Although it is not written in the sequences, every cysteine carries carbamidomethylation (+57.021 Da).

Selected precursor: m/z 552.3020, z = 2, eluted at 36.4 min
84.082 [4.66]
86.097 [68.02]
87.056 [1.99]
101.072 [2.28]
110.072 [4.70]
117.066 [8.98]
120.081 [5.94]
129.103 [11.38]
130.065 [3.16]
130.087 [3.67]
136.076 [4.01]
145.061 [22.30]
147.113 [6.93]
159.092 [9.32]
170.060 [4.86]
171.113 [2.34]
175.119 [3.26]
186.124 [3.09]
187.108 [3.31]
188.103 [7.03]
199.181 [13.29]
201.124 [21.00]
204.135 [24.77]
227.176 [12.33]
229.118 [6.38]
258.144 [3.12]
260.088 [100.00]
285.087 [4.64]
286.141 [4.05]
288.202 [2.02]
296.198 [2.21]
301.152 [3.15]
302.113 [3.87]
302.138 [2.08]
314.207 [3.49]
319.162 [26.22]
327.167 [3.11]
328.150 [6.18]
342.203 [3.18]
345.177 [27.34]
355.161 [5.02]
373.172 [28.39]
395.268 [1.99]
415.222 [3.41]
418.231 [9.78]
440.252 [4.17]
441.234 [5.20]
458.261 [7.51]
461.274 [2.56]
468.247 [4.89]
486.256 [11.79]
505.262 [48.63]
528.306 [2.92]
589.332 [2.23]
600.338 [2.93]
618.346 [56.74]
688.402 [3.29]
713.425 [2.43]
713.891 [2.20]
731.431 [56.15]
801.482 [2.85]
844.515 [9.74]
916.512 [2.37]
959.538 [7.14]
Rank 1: SGDILISVDGK - 99%
Precursor mass error: +2.2 ppm
Matched intensity: 86%
Bonds covered: 9 of 10
Protein: peptidase Do (GPY51_09035, A0A6L9JHY0)
Position in protein: 313-323
Protein's organism: Photorhabdus laumondii
Neutral mass: 1102.589 Da
Residues the ladder does not order: S1-G2
Ion assignments: 147.113 (y1), 204.135 (y2), 319.162 (y3), 418.231 (y4), 505.262 (y5), 618.346 (y6), 731.431 (y7), 844.515 (y8), 959.538 (y9), 145.061 (b2), 260.088 (b3), 373.172 (b4), 486.256 (b5), 129.103 (y1-H2O), 130.087 (y1-NH3), 186.124 (y2-H2O), 187.108 (y2-NH3), 301.152 (y3-H2O), 302.138 (y3-NH3), 600.338 (y6-H2O), 713.425 (y7-H2O), 355.161 (b4-H2O), 468.247 (b5-H2O), 117.066 (a2), 345.177 (a4), 458.261 (a5), 199.181 (int(IL-CO)), 201.124 (int(IS)), 227.176 (int(IL)), 229.118 (int(DI)), 286.141 (int(GDI)), 296.198 (int(LIS-H2O)), 314.207 (int(LIS)), 342.203 (int(DIL)), 415.222 (int(ISVD)), 84.082 (imm(K-NH3)), 86.097 (imm(L/I))

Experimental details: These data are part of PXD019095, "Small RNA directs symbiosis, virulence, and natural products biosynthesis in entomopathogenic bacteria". The sample material stems from Photorhabdus laumondii. The protease used was trypsin. Measured on Q Exactive.